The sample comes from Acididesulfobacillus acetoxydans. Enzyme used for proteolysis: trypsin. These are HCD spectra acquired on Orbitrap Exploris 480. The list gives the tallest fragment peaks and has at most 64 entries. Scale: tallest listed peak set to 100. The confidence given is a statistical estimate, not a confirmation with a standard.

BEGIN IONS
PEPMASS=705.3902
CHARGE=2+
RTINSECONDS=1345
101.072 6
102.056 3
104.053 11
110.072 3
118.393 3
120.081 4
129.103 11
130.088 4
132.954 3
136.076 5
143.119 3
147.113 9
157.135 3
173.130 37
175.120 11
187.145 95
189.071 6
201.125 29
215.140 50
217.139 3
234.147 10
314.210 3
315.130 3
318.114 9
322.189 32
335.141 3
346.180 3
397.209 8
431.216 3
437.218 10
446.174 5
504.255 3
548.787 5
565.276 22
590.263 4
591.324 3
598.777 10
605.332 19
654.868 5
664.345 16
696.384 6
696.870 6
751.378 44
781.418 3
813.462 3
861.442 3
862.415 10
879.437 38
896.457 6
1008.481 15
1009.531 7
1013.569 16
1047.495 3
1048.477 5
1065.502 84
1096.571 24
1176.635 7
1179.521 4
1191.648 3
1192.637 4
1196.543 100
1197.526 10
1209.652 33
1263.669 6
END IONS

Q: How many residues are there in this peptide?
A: A total of 12 residues.

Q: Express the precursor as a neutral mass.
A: Using (m/z − 1.00728) × 2, the mass is 1408.766 Da.

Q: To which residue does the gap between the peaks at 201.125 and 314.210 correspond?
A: Subtraction gives 113.085, which matches the residue mass of leucine or isoleucine (L/I) (113.084).

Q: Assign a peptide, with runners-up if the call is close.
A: TVLSIDRLDYSK (confidence 99%)

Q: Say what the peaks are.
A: y1-H2O = 129.103 | y1-NH3 = 130.088 | Imm-Y = 136.076 | y1 = 147.113 | a2 = 173.130 | b2 = 201.125 | y2 = 234.147 | b3 = 314.210 | y3 = 397.209 | y9^2 = 548.787 | y10^2 = 605.332 | y11^2 = 654.868 | parent-H2O^2 = 696.384 | parent-NH3^2 = 696.870 | y6 = 781.418 | y7-NH3 = 879.437 | y7 = 896.457 | y8 = 1009.531 | b9 = 1013.569 | y9 = 1096.571 | b10 = 1176.635 | y10-H2O = 1191.648 | y10-NH3 = 1192.637 | y10 = 1209.652 | b11 = 1263.669
Likely also present: TIMGEQSVQDFR (2+), giving y1 = 175.120 | b2 = 215.140 | y2 = 322.189 | b3 = 346.180 | y3 = 437.218 | y4 = 565.276 | y5 = 664.345 | y6 = 751.378 | y8 = 1008.481 | y9 = 1065.502 | y10 = 1196.543